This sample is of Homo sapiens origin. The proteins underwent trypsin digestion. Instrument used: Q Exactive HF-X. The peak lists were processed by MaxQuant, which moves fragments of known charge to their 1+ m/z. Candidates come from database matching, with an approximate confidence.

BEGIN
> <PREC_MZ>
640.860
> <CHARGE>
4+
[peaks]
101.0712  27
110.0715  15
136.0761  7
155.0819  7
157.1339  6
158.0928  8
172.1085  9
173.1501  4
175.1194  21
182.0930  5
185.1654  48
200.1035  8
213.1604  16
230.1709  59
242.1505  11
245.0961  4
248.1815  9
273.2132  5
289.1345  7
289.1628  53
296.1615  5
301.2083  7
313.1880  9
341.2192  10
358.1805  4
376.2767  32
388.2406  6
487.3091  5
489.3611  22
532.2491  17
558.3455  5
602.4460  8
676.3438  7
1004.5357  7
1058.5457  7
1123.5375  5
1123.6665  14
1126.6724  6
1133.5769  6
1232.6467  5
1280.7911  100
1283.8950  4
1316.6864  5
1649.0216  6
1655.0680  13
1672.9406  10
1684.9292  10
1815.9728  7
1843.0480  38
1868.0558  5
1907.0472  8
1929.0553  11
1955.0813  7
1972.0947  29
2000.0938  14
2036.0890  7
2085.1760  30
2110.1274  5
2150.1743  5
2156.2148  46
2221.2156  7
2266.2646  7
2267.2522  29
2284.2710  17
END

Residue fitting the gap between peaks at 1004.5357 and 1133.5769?
Taking the difference yields 129.0412, in agreement with glutamate (E), residue mass 129.0426.

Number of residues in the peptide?
Residue count: 19.

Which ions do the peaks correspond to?
175.1194: y1
289.1628: y3
532.2491: y5
1004.5357: y7
1133.5769: y8
1232.6467: y9
1907.0472: y13
2036.0890: y14
213.1604: b2
341.2192: b3
158.0928: y1-NH3
1672.9406: y11-CH4SO
1843.0480: y13-CH4SO
1972.0947: y14-CH4SO
2085.1760: y15-CH4SO
2156.2148: y16-CH4SO
2284.2710: y17-CH4SO
185.1654: a2
313.1880: int LQA
101.0712: immonium Q
230.1709: tag ion

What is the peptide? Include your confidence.
VLQALEGLK[+229.1629]M[+15.9949]VEK[+229.1629]DQDGGR
Confidence in the match: firm

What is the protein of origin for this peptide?
Small ribosomal subunit protein eS19 (RPS19, P39019), residues 103 to 121.

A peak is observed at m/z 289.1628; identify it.
m/z 289.1628 is identified as y3, representing the last 3 residues (GGR), charge 1+.

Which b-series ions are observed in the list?
b2 and b3.